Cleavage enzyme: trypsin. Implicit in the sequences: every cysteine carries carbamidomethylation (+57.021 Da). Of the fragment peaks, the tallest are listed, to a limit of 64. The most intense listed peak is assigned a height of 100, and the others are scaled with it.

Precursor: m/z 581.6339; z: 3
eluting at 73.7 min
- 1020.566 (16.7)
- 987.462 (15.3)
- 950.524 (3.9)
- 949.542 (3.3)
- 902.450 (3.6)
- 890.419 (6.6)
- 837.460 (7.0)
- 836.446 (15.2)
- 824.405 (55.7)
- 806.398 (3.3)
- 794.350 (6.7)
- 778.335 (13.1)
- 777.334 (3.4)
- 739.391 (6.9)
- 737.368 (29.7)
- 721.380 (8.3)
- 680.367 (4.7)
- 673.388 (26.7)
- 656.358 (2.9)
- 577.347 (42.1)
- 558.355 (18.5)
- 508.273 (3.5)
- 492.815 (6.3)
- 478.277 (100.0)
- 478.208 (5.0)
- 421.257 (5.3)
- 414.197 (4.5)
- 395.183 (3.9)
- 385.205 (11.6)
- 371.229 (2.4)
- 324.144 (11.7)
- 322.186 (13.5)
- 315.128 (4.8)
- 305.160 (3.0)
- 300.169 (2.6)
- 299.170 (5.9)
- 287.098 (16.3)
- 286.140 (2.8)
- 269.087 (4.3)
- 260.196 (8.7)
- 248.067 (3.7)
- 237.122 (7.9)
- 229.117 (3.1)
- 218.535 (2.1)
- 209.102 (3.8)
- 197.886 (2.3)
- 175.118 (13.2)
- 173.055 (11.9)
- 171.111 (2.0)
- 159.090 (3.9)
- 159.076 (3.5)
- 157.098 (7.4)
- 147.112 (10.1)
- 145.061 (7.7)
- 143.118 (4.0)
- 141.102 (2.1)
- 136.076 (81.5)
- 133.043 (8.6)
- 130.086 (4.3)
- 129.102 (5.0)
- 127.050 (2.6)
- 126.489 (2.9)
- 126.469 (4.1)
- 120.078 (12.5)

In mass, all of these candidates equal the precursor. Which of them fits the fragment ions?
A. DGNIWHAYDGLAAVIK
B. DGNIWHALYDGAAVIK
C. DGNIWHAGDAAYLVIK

Candidate B: DGNIWHALYDGAAVIK. Totals of matched b and y ions: 7 for A, 10 for B and 7 for C.

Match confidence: 99%
Fragment ions: 129.102 [y1-H2O+], 130.086 [y1-NH3+], 136.076 [imm. Y], 145.061 [a2+], 147.112 [y1+], 159.090 [imm. W], 173.055 [b2+], 260.196 [y2+], 269.087 [b3-H2O+], 287.098 [b3+], 299.170 [internal GAAV], 315.128 [internal DGAA], 322.186 [internal HAL], 395.183 [internal WHA], 558.355 [y6+], 656.358 [y7-NH3+], 673.388 [y7+], 777.334 [b7-NH3+], 794.350 [b7+], 836.446 [y8+], 890.419 [b8-NH3+], 949.542 [y9+], 1020.566 [y10+]